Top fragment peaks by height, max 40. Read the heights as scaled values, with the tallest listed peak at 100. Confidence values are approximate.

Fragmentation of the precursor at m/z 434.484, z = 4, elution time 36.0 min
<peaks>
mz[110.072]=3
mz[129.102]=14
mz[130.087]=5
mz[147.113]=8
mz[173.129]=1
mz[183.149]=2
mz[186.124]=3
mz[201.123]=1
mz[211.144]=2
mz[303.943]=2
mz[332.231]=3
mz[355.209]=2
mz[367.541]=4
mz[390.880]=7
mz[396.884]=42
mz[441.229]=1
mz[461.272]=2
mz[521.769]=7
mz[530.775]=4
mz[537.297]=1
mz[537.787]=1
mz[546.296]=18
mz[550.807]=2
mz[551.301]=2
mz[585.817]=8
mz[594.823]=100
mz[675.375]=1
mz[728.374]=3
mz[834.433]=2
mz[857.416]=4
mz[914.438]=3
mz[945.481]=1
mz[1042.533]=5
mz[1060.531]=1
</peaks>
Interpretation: SKHLEELQANHTSLK - low, 60%
Annotated peaks:
m/z 110.072: Imm-H
m/z 129.102: y1-H2O
m/z 130.087: y1-NH3
m/z 147.113: y1
m/z 441.229: y8-NH3++

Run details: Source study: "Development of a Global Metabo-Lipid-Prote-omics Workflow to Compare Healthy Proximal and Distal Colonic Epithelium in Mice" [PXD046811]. Sample from Mus musculus. Recorded for this sample: genotype: wild type; health: healthy. Protease: trypsin. Run on Q Exactive HF-X, fragmented with HCD.